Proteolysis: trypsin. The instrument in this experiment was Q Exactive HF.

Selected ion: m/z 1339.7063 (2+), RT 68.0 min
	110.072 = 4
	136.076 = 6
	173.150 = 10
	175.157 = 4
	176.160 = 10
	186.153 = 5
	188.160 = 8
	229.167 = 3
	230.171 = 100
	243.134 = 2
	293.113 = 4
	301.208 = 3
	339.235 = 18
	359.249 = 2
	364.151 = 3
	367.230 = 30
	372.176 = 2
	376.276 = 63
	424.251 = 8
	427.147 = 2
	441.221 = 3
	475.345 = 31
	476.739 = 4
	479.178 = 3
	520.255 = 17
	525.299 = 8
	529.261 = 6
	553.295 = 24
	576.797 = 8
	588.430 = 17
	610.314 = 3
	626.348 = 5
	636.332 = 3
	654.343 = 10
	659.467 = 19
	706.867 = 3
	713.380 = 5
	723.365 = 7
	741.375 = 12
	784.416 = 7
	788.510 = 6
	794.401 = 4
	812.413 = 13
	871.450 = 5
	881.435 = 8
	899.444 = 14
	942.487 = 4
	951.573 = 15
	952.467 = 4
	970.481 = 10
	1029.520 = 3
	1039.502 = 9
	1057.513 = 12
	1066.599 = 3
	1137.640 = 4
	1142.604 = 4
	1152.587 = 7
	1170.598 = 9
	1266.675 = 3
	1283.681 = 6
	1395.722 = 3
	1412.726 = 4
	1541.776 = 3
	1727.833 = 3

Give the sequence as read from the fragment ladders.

Precursor neutral mass is 2677.398 Da (m/z 1339.7063, charge state 2+).

In the y series, reading runs from the C-terminus and begins at water plus a proton (19.018):
y1 376.276: +357.258 = K(+229.16)
y2 475.345: +99.069 = V
y3 588.430: +113.085 = L/I
y4 659.467: +71.037 = A
y5 788.510: +129.043 = E
y6 951.573: +163.063 = Y
y7 1066.599: +115.026 = D
y8 1137.640: +71.041 = A
y9 1266.675: +129.035 = E
y10 1395.722: +129.047 = E
Difference between MH+ and the last y ion: 1282.68 = an unread stretch

b ladder (N-terminus first), start = proton (1.007):
b1 367.230: +366.223 = H with the terminal +229.16
b2 424.251: +57.021 = G
b3 553.295: +129.044 = E
b4 654.343: +101.048 = T
b5 741.375: +87.032 = S
b6 812.413: +71.038 = A
b7 899.444: +87.031 = S
b8 970.481: +71.037 = A
b9 1057.513: +87.032 = S
b10 1170.598: +113.085 = L/I
b11 1283.681: +113.083 = L/I
b12 1412.726: +129.045 = E
b13 1541.776: +129.050 = E
b15 1727.833: +186.057 = a gap consistent with A + D, or E + G

The match is (tmt)-HGETSASASLLEEADYEALVK(tmt) (calculated mass 2677.385 Da). The masses do not tell L from I, so that choice is not read from the ladders.

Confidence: 99%
Fragment annotation:
110.072  imm H
136.076  imm Y
230.171  intact tag
243.134  int(LE)
293.113  int(YE)
339.235  a1
359.249  y1-NH3
364.151  int(YEA)
367.230  b1
372.176  int(LEE)
376.276  y1
424.251  b2
475.345  y2
479.178  int(EADY)
525.299  a3
553.295  b3
576.797  b10-H2O^2+
588.430  y3
626.348  a4
636.332  b4-H2O
654.343  b4
659.467  y4
706.867  b12^2+
713.380  a5
723.365  b5-H2O
741.375  b5
784.416  a6
788.510  y5
794.401  b6-H2O
812.413  b6
871.450  a7
881.435  b7-H2O
899.444  b7
942.487  a8
951.573  y6
952.467  b8-H2O
970.481  b8
1029.520  a9
1039.502  b9-H2O
1057.513  b9
1066.599  y7
1137.640  y8
1142.604  a10
1152.587  b10-H2O
1170.598  b10
1266.675  y9
1283.681  b11
1395.722  y10
1412.726  b12
1541.776  b13
1727.833  b15